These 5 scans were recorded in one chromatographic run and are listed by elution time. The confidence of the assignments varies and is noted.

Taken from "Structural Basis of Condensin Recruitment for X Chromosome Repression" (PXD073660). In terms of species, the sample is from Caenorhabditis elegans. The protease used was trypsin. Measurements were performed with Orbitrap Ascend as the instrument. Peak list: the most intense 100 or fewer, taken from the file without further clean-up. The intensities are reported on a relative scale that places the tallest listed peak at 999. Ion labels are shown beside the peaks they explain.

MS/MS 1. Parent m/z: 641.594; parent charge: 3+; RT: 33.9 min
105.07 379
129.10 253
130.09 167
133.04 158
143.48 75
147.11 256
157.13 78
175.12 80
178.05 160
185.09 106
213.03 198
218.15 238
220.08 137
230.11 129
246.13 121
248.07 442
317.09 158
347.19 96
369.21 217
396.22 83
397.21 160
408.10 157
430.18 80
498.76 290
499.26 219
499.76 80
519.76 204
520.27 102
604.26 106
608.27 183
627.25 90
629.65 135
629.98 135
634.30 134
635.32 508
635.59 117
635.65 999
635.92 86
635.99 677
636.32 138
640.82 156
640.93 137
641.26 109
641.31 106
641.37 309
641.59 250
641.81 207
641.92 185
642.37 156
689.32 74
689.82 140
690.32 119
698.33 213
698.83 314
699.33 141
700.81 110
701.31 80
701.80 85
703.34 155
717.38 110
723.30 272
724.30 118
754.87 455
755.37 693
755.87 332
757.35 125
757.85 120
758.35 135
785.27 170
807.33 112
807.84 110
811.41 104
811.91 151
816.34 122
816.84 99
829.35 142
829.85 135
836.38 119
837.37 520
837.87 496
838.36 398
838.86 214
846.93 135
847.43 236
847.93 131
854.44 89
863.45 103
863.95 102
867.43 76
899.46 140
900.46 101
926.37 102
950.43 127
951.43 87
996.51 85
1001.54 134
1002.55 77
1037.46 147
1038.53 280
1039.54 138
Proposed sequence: no confident match
Neutral mass: 1921.760 Da

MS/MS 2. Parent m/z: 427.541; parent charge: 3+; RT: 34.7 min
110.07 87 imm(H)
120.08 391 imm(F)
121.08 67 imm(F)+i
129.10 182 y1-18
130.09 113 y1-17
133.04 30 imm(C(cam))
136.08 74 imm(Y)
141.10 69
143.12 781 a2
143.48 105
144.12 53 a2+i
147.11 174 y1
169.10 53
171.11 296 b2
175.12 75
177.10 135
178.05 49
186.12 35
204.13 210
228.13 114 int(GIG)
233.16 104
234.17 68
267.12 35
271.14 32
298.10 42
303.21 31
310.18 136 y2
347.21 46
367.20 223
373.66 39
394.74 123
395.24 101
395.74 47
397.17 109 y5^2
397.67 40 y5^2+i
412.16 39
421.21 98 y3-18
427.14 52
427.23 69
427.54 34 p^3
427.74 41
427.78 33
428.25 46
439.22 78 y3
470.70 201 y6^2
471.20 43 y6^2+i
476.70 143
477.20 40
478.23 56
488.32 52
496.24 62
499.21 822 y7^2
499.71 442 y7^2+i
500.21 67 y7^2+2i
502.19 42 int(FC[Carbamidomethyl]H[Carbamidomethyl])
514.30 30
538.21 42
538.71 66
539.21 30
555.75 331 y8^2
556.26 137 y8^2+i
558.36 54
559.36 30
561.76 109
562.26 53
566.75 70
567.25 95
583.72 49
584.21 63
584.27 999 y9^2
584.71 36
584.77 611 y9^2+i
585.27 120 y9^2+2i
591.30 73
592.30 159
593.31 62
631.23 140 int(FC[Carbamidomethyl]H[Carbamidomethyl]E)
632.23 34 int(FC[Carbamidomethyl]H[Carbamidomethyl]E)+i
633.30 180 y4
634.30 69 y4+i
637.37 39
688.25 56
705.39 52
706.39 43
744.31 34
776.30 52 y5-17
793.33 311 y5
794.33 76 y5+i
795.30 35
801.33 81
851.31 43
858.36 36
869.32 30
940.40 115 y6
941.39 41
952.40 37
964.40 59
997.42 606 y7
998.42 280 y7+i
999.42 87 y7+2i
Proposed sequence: IGIGFC[Carbamidomethyl]H[Carbamidomethyl]EYK (0.50) or IGIGFC[Carbamidomethyl]HE[Carbamidomethyl]YK (0.25)
Neutral mass: 1279.601 Da

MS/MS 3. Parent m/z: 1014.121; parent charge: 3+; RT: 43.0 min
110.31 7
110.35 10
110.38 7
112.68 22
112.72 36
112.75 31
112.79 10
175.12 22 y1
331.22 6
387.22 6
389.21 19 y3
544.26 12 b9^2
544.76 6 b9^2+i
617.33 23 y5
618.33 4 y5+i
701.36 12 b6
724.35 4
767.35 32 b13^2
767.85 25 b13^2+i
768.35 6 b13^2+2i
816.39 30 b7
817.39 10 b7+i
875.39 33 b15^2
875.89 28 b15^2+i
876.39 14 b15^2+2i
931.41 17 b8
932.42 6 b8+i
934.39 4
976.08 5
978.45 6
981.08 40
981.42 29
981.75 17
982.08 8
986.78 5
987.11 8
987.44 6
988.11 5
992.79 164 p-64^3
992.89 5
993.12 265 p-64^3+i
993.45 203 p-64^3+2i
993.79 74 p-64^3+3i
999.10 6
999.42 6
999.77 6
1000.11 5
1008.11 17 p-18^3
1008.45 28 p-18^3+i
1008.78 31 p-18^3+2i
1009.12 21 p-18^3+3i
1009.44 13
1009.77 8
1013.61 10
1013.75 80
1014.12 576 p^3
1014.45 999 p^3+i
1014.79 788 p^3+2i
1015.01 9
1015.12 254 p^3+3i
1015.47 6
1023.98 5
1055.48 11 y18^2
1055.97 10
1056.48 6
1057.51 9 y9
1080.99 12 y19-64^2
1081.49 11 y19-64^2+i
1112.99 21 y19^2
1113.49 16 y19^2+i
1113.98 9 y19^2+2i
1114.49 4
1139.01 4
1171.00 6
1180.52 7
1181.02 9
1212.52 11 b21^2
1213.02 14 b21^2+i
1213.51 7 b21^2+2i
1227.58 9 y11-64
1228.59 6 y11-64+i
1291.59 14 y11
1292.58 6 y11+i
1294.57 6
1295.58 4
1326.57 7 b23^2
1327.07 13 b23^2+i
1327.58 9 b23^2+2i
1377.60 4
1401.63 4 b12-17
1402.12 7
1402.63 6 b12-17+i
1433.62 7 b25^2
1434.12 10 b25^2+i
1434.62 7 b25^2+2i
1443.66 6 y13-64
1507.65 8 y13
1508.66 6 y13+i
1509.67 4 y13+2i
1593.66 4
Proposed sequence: RALTSD[Carbamidomethyl]DDRPYADTDSM[Oxidation]PEVDLDVDR (0.15) or [Carbamidomethyl]-RALTSDDDRPYADTDSM[Oxidation]PEVDLDVDR (0.15)
Neutral mass: 3039.341 Da

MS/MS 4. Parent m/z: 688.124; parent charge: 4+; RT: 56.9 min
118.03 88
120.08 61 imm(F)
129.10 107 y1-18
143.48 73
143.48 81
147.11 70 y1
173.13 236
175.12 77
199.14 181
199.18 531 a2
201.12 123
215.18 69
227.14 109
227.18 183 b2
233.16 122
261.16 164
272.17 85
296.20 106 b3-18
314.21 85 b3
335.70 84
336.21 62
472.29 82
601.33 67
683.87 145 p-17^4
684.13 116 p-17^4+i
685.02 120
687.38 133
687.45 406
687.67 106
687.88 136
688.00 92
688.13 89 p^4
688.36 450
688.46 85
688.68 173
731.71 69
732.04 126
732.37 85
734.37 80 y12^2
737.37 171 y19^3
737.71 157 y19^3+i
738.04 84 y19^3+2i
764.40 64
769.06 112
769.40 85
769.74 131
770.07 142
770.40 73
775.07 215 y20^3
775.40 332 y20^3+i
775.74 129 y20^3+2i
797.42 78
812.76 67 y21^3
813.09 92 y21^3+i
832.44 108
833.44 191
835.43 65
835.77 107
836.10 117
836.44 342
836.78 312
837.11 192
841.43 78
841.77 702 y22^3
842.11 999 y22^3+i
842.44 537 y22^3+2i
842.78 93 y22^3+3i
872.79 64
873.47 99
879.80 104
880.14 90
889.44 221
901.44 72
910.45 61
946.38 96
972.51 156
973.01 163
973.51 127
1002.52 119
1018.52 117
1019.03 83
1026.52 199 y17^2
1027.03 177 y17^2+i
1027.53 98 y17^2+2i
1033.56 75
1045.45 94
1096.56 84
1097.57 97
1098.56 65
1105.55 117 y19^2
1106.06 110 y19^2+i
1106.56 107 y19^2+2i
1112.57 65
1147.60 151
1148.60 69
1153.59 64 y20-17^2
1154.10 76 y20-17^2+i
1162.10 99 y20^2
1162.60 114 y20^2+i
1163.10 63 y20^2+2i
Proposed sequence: IISILGTP[Oxidation]TKLENEQDAYSRPLFK (0.30) or IISILGTPTKLENEQDAYSRP[Oxidation]LFK (0.25)
Neutral mass: 2748.467 Da

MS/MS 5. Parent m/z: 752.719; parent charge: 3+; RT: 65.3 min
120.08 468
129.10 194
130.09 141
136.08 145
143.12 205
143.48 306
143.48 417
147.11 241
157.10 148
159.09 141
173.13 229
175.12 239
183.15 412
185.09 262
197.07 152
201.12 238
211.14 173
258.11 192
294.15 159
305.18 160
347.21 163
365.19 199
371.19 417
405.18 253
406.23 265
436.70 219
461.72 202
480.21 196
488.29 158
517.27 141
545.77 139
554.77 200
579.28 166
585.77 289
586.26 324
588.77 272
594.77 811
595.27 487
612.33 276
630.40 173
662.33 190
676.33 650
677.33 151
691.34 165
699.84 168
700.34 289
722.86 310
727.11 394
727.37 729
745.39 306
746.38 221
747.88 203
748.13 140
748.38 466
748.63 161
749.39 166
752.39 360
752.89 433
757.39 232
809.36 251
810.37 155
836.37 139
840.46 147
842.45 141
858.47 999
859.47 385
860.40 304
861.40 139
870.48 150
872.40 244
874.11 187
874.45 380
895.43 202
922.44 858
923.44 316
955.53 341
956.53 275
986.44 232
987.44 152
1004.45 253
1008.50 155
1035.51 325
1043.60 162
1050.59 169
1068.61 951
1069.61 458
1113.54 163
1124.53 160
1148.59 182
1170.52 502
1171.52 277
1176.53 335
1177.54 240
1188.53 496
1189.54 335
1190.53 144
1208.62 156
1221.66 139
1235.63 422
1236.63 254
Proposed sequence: none found
Neutral mass: 2255.135 Da